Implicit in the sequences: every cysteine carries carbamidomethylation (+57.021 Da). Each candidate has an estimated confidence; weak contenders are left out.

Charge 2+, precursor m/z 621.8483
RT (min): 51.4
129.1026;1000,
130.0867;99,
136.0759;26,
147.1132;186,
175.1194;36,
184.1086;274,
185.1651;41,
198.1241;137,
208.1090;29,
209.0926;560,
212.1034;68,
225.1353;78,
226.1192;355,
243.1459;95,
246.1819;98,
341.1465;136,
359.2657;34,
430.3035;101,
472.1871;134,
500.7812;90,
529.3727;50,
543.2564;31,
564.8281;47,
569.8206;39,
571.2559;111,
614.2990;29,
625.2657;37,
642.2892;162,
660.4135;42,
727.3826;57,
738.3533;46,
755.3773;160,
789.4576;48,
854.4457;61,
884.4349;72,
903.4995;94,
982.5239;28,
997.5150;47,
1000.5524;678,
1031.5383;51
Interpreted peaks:
ion	m/z
y1	147.1132
y2	246.1819
y3	359.2657
y4	430.3035
y5	529.3727
y6	660.4135
y7	789.4576
y8	903.4995
y9	1000.5524
y9^2	500.7812
y10^2	564.8281
b2	243.1459
b8	884.4349
b9	997.5150
y1-H2O	129.1026
y1-NH3	130.0867
b2-H2O	225.1353
b2-NH3	226.1192
PN-CO internal	184.1086
PN internal	212.1034
PNE internal	341.1465
PNEM internal	472.1871
PNEMV internal	571.2559
PNEMVA internal	642.2892
Putative IDs:
1) NKPNEMVALVK (near certain, 99%)
Calculated mass: 1241.6802 Da
Precursor error: +1.5 ppm
Intensity explained: 75%
Bond coverage: 10 of 10

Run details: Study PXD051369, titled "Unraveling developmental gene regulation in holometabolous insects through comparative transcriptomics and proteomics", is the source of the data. The origin of the sample is Bombyx mori. Sample details: material: whole animal; time: pupa, day 3 post-pupation; stage: pupa. Digestion was done with trypsin. Instrument used: Orbitrap Exploris 480. Fragmentation used: HCD.